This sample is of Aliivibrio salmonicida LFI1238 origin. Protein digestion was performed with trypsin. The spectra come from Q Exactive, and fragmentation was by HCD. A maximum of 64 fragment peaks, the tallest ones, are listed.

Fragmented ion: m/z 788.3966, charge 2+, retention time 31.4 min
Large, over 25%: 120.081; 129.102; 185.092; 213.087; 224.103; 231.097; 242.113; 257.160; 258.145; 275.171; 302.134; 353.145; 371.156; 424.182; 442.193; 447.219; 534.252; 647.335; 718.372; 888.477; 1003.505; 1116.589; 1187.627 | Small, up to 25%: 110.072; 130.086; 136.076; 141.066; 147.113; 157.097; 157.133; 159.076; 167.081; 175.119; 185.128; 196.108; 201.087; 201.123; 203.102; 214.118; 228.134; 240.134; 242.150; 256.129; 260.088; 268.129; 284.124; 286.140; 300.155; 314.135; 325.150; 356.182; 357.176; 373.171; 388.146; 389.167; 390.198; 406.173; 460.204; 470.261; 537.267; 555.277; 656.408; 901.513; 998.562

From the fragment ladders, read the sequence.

Precursor at m/z 788.3966 and 2+, hence neutral mass 1574.779 Da.

y-ion series, C-terminus onward, starting at 19.018 (water plus a proton):
y1 147.113: +128.095 = K
y2 275.171: +128.058 = Q
y3 390.198: +115.027 = D
y4 447.219: +57.021 = G
y5 534.252: +87.033 = S
y6 647.335: +113.083 = L/I
y7 718.372: +71.037 = A
y9 888.477: +170.105 = a gap (could be A + V, or G + L/I, in either order)
y10 1003.505: +115.028 = D
y11 1116.589: +113.084 = L/I
y12 1187.627: +71.038 = A
Between the last y ion and the whole peptide (MH+): 388.16 = a gap (residues unknown)

Reading from the N-terminal end, the b series starts at a proton (1.007):
b2 159.076: +158.069 = a gap (could be A + S, or G + T, in either order)
b4 389.167: +230.091 = a gap (could be E + T, or M + V, in either order)
b5 460.204: +71.037 = A

Combined: <gap 158.069><gap 230.091>ALD<gap 170.105>ALSGDQK. These steps give only the mass of each gap. Mass does not tell L from I, so L stands for either.

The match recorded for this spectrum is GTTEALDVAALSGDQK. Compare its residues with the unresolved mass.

The gap of 158.069 is GT, calculated 158.069.
The gap of 230.091 is TE, calculated 230.090.
The gap of 170.105 is VA, calculated 170.106.
Peptide mass: 1574.779 Da (calculated).

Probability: 0.99
Fragment assignments: 129.102 y1-H2O, 130.086 y1-NH3, 141.066 b2-H2O, 147.113 y1, 157.133 int AL-CO, 159.076 b2, 185.092 int TT-H2O, 185.128 int AL, 201.087 int EA, 201.123 int LS, 203.102 int TT, 213.087 int TE-H2O, 231.097 int TE, 242.113 b3-H2O, 242.150 int VAA, 257.160 y2-H2O, 258.145 y2-NH3, 260.088 int SGD, 275.171 y2, 284.124 int TEA-H2O, 286.140 int DVA, 300.155 int ALD, 302.134 int TEA, 357.176 int DVAA, 371.156 b4-H2O, 373.171 y3-NH3, 388.146 int SGDQ, 389.167 b4, 390.198 y3, 442.193 b5-H2O, 447.219 y4, 460.204 b5, 534.252 y5, 555.277 b6-H2O, 647.335 y6, 718.372 y7, 888.477 y9, 1003.505 y10, 1116.589 y11, 1187.627 y12